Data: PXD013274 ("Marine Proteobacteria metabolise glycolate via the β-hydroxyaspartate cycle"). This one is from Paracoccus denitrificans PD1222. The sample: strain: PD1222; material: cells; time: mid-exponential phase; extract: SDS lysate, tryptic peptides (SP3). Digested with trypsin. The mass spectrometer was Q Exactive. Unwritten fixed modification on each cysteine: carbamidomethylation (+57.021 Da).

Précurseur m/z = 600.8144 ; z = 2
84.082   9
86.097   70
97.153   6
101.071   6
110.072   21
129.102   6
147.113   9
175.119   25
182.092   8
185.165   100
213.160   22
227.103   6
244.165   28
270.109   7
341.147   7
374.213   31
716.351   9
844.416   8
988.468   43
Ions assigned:
mz,ion
147.113,y1+
244.165,y2+
716.351,y8+
844.416,y10+
988.468,y12+
213.160,b2+
129.102,y1-H2O+
185.165,a2+
84.082,imm. K-NH3
86.097,imm. L/I
Putative IDs:
* LVGSGAGSDAAAPK, 90%
Mods: none
Calculated monoisotopic mass: 1199.6146 Da
Bond coverage: 5 of 13
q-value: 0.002
Protein match: Phage tail protein (Pden_1996, A1B3J4)
Order taken from the database: L1-V2, G3-S4, G5-A6, G7-A12